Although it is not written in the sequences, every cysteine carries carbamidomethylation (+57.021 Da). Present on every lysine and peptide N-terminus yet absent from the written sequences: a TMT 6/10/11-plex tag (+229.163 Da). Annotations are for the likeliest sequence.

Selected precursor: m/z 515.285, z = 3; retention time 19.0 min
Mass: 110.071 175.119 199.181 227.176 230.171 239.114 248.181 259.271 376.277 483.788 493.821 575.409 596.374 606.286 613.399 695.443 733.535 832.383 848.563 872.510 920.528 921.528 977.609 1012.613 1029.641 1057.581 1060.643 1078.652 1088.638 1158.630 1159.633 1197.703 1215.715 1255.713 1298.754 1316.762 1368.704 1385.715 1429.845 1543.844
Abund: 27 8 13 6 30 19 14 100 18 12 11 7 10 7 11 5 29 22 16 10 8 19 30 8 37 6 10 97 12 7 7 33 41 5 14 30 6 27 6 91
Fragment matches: 175.119 y1 +R, 606.286 y6, 832.383 y8 +PE, 613.399 b3 +VQR, 596.374 b3-NH3, 695.443 b4-NH3, 921.528 b6-NH3, 1543.844 p, 230.171 intact tag
Candidate peptides:
* VQRVPETESGGR	fairly high, 90%
Mods: only the fixed ones | Chemical formula: C61[13C]4H111N20[15N]O22 | Calculated mass: 1542.8317 Da | From protein: Peptide chain release factor 1 (prfA, P45872) | Protein positions: 183-194 | Taxon: Bacillus subtilis | Observed mass: 1542.833 Da

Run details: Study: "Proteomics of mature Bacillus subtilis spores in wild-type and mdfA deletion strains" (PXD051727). Material from Bacillus subtilis PY79 was analysed. Sample conditions: strain: PY79; material: mature spores; extract: high pH reversed-phase peptide fraction; fraction: 3. The proteins underwent trypsin digestion. Spectra from Orbitrap Fusion.